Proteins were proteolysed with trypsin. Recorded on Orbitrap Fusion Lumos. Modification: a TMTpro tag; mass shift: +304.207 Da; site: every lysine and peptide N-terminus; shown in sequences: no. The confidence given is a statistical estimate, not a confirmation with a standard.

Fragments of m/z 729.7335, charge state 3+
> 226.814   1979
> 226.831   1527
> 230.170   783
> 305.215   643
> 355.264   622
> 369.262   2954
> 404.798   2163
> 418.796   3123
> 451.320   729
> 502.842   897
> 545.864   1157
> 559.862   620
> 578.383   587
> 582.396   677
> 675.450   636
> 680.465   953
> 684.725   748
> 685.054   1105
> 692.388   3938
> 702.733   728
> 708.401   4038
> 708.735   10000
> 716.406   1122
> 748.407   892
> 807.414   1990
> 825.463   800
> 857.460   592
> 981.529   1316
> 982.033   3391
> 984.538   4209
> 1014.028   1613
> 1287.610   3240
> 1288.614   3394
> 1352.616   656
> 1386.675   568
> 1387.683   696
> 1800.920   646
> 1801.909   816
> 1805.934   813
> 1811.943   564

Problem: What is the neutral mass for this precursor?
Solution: Neutral mass = 3 × (m/z − 1.00728) = 2186.179 Da.

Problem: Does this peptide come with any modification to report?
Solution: Yes. Modification(s): oxidation on M6.

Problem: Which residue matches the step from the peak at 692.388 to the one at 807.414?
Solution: The separation is 115.026, consistent with aspartate (D) at residue mass 115.027.

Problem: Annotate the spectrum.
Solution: {"y5": 692.388, "y6": 807.414, "b1^2": 369.262, "b2^2": 418.796, "b4^2": 502.842, "b5^2": 559.862, "b8^2": 748.407, "b10^2": 857.460, "y11-CH4SO": 1287.610, "y12-CH4SO": 1386.675, "parent-CH4SO^3": 708.401, "cleaved tag": 305.215, "parent-CH4SO^3 iso1": 708.735, "y11-CH4SO iso1": 1288.614, "y12-CH4SO iso1": 1387.683}

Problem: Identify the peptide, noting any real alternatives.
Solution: KVPANM(ox)DDFAWLR
Confidence: 0.99

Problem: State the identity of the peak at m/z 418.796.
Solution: m/z 418.796 is b2^2: the first 2 residues (KV), charge 2+.

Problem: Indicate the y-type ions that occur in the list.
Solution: y5 and y6.

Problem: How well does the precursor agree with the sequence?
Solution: Error -0.8 ppm vs. calculated m/z 729.7341.

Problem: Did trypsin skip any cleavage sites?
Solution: 1 left uncut: after K1.